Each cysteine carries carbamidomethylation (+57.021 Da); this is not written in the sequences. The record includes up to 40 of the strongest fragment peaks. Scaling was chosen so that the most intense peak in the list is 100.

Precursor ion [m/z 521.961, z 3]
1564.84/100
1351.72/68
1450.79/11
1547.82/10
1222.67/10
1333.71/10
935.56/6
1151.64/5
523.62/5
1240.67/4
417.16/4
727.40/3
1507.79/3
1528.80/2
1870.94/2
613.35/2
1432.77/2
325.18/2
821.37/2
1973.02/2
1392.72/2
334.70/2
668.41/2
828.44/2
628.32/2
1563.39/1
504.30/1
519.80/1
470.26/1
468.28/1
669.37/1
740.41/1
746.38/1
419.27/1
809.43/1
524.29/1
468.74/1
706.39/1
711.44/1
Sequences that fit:
1. IVEADTPGIHIGK(+86.04)K	about even
Observed mass: 1562.861 Da
Peak assignments: y5++ at 334.70, int(EADT) at 417.16, y8++ at 468.28, y5 at 668.41, y8 at 935.56, y10 at 1151.64, y11 at 1222.67, y12-H2O at 1333.71, y12 at 1351.72, y13-H2O at 1432.77, y13 at 1450.79

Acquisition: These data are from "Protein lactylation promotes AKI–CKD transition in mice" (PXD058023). Species sampled: Mus musculus. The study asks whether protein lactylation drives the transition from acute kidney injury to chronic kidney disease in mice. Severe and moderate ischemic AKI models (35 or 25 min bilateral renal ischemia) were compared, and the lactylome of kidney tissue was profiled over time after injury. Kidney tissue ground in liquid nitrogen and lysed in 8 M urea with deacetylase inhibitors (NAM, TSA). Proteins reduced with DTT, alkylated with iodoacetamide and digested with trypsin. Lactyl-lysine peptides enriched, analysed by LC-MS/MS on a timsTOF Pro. Protease for the digest: trypsin. The data come from timsTOF Pro. Multiply charged fragments may be listed at their singly charged m/z, since the data were charge-deconvoluted.